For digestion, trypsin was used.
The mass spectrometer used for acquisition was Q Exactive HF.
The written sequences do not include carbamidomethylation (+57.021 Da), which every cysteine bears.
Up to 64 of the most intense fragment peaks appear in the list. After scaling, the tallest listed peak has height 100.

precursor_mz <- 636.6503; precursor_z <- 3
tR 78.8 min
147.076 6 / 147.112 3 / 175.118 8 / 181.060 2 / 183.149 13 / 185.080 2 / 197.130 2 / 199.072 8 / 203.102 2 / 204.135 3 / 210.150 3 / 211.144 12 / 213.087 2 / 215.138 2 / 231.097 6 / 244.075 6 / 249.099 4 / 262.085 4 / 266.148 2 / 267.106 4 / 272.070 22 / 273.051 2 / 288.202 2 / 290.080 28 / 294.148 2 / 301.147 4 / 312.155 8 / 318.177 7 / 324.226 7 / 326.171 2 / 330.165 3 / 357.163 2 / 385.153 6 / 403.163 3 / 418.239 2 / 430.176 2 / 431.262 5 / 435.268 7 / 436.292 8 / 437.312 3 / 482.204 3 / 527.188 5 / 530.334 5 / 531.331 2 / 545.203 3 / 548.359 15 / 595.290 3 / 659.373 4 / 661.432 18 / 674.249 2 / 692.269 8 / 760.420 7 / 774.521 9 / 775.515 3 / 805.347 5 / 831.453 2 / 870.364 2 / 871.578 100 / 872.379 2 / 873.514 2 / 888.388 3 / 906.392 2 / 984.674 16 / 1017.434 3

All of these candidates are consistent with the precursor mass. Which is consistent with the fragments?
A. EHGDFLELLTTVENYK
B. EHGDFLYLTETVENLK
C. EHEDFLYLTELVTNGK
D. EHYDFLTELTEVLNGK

The answer is D.

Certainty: high
Identified fragments:
| m/z | ion |
|---|---|
| 147.112 | y1 |
| 204.135 | y2 |
| 249.099 | b2-H2O |
| 267.106 | b2 |
| 301.147 | y3-NH3 |
| 318.177 | y3 |
| 430.176 | b3 |
| 431.262 | y4 |
| 527.188 | b4-H2O |
| 530.334 | y5 |
| 545.203 | b4 |
| 659.373 | y6 |
| 674.249 | b5-H2O |
| 692.269 | b5 |
| 760.420 | y7 |
| 805.347 | b6 |
| 873.514 | y8 |
| 888.388 | b7-H2O |
| 906.392 | b7 |
| 1017.434 | b8-H2O |
Looks chimeric with: ECLPLIIFLR/2 at m/z 637.37, with y1 175.118, y2 288.202, b2 290.080, b3 403.163, y4 548.359, y6 774.521, y7 871.578